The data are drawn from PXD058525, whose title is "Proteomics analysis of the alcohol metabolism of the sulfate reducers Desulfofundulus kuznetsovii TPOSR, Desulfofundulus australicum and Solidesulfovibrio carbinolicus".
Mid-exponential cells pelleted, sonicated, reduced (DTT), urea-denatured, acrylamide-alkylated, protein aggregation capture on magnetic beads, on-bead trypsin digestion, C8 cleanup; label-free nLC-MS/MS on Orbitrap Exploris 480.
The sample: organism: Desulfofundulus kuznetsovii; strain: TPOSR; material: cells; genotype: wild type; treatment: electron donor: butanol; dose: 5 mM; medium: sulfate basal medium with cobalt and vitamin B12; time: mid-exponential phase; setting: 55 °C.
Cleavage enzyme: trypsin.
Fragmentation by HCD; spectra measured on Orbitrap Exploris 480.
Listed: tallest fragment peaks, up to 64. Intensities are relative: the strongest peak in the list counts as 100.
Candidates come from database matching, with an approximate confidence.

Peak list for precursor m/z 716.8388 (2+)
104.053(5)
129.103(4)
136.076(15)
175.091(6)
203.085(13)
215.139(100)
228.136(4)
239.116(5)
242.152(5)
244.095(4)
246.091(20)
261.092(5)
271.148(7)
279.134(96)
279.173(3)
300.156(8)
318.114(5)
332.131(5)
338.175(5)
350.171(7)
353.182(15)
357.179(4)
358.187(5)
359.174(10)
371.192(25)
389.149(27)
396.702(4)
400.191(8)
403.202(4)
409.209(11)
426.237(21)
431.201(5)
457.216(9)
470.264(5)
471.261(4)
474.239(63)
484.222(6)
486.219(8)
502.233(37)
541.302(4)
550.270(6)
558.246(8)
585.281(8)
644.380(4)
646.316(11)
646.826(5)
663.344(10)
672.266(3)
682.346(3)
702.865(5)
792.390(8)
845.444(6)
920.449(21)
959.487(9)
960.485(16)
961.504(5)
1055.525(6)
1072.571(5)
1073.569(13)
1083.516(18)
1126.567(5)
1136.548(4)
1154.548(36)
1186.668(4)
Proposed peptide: THPDVLEQYAPY (secure, 99%)
Modified residues: none; Chemical formula: C66H93N15O21; Monoisotopic mass: 1431.6670 Da; Cleavages seen: 7 of 11; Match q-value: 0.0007; Neutral mass: 1431.663 Da; Residues whose order the peaks leave open: T1-H2, P3-V5, P11-Y12
Ions assigned: [(136.076, "imm. Y"), (239.116, "b2"), (279.134, "y2"), (350.171, "y3"), (353.182, "int. LEQ-H2O"), (371.192, "int. LEQ"), (396.702, "b7 2+"), (470.264, "int. VLEQ"), (550.270, "b5"), (663.344, "b6"), (682.346, "int. PDVLEQ"), (792.390, "b7"), (920.449, "b8"), (1083.516, "b9"), (1136.548, "b10-H2O"), (1154.548, "b10")]